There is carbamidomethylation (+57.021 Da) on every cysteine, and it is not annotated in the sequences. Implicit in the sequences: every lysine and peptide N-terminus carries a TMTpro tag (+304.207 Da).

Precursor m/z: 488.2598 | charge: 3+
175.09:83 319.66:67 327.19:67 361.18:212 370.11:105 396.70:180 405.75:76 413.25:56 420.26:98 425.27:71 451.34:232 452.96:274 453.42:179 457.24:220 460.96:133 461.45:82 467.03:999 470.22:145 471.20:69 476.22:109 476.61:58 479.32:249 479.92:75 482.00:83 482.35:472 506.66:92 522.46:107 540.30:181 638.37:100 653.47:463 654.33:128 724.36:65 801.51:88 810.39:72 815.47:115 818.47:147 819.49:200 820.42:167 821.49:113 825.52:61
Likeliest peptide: DAM[+15.9949]TAIDHLR (firm)
Precursor mass error: +0.4 ppm; Share of listed intensity explained: 38%; Cleavages seen: 7 of 9; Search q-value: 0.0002; Protein: ATPase involved in DNA repair (KY5_1296, A0A291Q4B5); Organism: Streptomyces formicae
Interpreted peaks:
* 175.09 = y1
* 425.27 = y3
* 540.30 = y4
* 653.47 = y5
* 327.19 = y5^2
* 724.36 = y6
* 825.52 = y7
* 413.25 = y7^2
* 522.46 = y9^2
* 420.26 = b1
* 638.37 = b3
* 810.39 = b5
* 405.75 = b5^2
* 396.70 = b5-H2O^2
* 453.42 = b6-H2O^2
* 482.35 = precursor-H2O^3
* 654.33 = y5 13C

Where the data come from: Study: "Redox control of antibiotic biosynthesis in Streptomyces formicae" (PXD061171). The biological source of the sample is Streptomyces formicae. Sample details: material: whole-cell biomass; medium: SFM agar; time: 5 days growth. Proteins were proteolysed with trypsin. Mass spectrometer: Orbitrap Eclipse. Fragmentation method: CID. MS2 resolution: low (0.5 m/z tolerance).